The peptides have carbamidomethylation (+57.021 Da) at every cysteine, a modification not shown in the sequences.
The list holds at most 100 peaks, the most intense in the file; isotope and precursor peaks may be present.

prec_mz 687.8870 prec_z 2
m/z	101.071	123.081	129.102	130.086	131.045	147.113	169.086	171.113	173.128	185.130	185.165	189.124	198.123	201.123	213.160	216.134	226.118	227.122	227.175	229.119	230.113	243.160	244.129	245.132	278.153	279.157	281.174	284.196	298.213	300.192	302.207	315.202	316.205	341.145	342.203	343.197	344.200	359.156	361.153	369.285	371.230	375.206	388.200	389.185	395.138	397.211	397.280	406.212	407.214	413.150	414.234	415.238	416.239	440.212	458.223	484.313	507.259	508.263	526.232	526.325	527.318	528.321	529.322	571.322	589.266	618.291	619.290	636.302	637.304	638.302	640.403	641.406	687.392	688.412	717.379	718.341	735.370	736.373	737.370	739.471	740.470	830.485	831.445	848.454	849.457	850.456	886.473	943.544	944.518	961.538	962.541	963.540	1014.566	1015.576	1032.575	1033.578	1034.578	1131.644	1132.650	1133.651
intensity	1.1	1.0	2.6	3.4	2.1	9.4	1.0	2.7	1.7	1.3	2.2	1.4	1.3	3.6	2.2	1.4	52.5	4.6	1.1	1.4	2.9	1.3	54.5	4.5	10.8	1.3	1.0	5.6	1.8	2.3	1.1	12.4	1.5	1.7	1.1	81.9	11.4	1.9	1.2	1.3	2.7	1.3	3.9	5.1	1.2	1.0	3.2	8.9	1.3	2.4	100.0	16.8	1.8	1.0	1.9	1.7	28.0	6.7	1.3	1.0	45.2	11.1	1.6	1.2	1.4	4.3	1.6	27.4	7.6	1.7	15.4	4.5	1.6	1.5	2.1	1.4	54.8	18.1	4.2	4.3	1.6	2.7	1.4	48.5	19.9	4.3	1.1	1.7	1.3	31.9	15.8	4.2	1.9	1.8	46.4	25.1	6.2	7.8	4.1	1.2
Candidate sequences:
* [Carbamyl]-SLVALLVETQMK (confidence 0.99)
Modified residues: carbamylation on the N-terminus; Elemental formula: C60H107N15O19S; Calculated mass: 1373.7588 Da; Precursor mass error: +0.4 ppm; Share of listed intensity explained: 96%; Cleavages seen: 11 of 11; Measured neutral mass: 1373.759 Da; Stretches of unproven order: none
Annotated peaks: 101.071 [imm. Q], 129.102 [y1-H2O], 130.086 [y1-NH3], 131.045 [b1], 147.113 [y1], 171.113 [internal VA], 185.130 [internal AL], 185.165 [internal LV-CO], 201.123 [internal VE-CO], 213.160 [internal LV], 216.134 [a2], 226.118 [b2-H2O], 227.122 [b2-H2O iso1], 227.175 [internal LL], 229.119 [internal VE], 230.113 [internal TQ], 244.129 [b2], 245.132 [b2 iso1], 278.153 [y2], 279.157 [y2 iso1], 284.196 [internal LVA], 298.213 [internal ALL], 315.202 [a3], 316.205 [a3 iso1], 341.145 [internal ETQ-H2O], 342.203 [internal LVE], 343.197 [b3], 344.200 [b3 iso1], 359.156 [internal ETQ], 361.153 [internal TQM], 388.200 [y3-H2O], 389.185 [y3-NH3], 397.280 [internal LVAL], 406.212 [y3], 407.214 [y3 iso1], 414.234 [b4], 415.238 [b4 iso1], 416.239 [b4 iso2], 458.223 [internal VETQ], 507.259 [y4], 508.263 [y4 iso1], 527.318 [b5], 528.321 [b5 iso1], 529.322 [b5 iso2], 618.291 [y5-H2O], 619.290 [y5-H2O iso1], 636.302 [y5], 637.304 [y5 iso1], 638.302 [y5 iso2], 640.403 [b6], 641.406 [b6 iso1], 718.341 [y6-NH3], 735.370 [y6], 736.373 [y6 iso1], 737.370 [y6 iso2], 739.471 [b7], 740.470 [b7 iso1], 848.454 [y7], 849.457 [y7 iso1], 850.456 [y7 iso2], 944.518 [y8-NH3], 961.538 [y8], 962.541 [y8 iso1], 963.540 [y8 iso2], 1014.566 [y9-H2O], 1015.576 [y9-H2O iso1], 1032.575 [y9], 1033.578 [y9 iso1], 1034.578 [y9 iso2], 1131.644 [y10], 1132.650 [y10 iso1], 1133.651 [y10 iso2]

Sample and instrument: Sampled organism(s): Homo sapiens. Sample details: strain: U2OS; treatment: hydroxyurea; time: 2 h; extract: His10-SUMO-2 conjugate purification (denaturing). The protease here was trypsin. Peptides were fragmented with HCD.